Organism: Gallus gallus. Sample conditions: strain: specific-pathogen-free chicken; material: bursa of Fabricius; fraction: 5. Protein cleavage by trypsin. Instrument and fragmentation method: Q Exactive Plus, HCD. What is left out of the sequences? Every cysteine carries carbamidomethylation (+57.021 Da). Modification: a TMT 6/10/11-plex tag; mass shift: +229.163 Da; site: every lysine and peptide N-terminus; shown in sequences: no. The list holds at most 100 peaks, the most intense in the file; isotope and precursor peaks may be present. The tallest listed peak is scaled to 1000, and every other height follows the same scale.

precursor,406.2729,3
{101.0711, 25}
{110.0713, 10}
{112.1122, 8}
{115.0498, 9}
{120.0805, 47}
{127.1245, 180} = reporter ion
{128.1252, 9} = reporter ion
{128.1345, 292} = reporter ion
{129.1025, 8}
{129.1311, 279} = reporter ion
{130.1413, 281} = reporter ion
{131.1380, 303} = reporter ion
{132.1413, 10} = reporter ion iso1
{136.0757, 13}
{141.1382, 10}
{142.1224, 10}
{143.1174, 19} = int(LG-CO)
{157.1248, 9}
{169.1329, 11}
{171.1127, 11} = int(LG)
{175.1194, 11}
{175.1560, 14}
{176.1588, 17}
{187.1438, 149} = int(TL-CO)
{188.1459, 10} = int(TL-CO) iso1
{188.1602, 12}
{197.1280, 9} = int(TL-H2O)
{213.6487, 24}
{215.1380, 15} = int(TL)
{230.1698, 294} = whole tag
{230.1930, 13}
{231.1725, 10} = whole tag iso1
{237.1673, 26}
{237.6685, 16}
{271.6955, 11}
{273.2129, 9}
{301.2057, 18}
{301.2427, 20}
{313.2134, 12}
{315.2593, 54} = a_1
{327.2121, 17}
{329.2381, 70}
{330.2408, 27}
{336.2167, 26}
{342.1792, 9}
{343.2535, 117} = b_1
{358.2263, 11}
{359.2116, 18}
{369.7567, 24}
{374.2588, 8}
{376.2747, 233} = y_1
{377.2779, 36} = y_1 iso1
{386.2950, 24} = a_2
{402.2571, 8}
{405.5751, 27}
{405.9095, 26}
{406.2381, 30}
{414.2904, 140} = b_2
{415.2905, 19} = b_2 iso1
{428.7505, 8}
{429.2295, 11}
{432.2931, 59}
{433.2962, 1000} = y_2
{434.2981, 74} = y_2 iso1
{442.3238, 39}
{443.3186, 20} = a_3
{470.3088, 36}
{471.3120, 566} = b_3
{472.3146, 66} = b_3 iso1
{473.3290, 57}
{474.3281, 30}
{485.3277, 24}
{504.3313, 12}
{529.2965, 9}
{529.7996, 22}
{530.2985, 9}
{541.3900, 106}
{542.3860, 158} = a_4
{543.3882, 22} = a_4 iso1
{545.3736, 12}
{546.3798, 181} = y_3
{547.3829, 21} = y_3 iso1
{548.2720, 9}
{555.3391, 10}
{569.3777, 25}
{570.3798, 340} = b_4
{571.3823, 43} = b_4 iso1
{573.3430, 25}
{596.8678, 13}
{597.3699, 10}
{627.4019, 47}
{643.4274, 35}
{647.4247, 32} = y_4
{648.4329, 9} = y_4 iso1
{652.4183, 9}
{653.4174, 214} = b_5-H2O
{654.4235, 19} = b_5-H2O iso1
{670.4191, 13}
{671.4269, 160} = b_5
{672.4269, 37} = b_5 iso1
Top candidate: LAGVTLGK [secure, 99%]
Modified residues: only the fixed ones
Mass error: +1.0 ppm
Cleavages seen: 7 of 7
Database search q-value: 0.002
Species: Gallus gallus
Precursor neutral mass: 1215.797 Da
Order not shown by the fragments: none